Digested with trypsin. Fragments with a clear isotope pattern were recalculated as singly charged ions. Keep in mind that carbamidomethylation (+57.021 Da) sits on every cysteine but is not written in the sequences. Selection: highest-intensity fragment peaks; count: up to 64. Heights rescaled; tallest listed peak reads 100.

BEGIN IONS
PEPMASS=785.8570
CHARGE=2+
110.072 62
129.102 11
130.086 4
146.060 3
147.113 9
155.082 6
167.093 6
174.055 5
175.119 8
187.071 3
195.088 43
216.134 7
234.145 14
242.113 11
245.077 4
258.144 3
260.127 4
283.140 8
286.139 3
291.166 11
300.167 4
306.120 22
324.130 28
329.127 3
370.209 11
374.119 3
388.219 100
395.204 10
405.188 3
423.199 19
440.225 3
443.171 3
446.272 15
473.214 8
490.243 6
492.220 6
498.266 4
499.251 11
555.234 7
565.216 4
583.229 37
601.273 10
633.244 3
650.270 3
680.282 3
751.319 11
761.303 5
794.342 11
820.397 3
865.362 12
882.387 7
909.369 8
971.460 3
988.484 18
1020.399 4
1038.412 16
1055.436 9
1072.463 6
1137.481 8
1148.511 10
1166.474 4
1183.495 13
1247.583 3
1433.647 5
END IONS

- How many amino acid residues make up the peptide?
  Its length is 14 residues.

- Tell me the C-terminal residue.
  Residue: lysine (K).

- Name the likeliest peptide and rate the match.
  {"HGEVCPANW[Trp->Kynurenin]QPGSK": "90%"}

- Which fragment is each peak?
  imm(H) at 110.072, y1-H2O at 129.102, y1-NH3 at 130.086, y1 at 147.113, int(PG) at 155.082, a2 at 167.093, int(GE) at 187.071, b2 at 195.088, y2-H2O at 216.134, y2 at 234.145, int(PGS) at 242.113, int(PAN) at 283.140, int(GEV) at 286.139, y3 at 291.166, b3-H2O at 306.120, b3 at 324.130, int(CPA) at 329.127, y4-H2O at 370.209, y4 at 388.219, a4 at 395.204, b4-H2O at 405.188, b4 at 423.199, int(CPAN) at 443.171, int(PANW[Trp->Kynurenin]) at 473.214, y5-H2O at 498.266, y5-NH3 at 499.251, a5 at 555.234, b5-H2O at 565.216, b5 at 583.229, int(PANW[Trp->Kynurenin]Q) at 601.273, b6 at 680.282, b7 at 751.319, y7 at 820.397, b8 at 865.362, y9-NH3 at 971.460, y9 at 988.484, b9-NH3 at 1038.412, b9 at 1055.436, y10 at 1148.511, b10-NH3 at 1166.474, b10 at 1183.495, y11 at 1247.583, y13 at 1433.647

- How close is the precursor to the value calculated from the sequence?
  The calculated m/z equals 785.8570; accordingly, the error equals 0.0 ppm.

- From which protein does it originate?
  thioredoxin-dependent peroxiredoxin (SFRICE_011143, A0A2H1VCM4, Spodoptera frugiperda), residues 323 to 336; it is shared, with other genes numbering 1.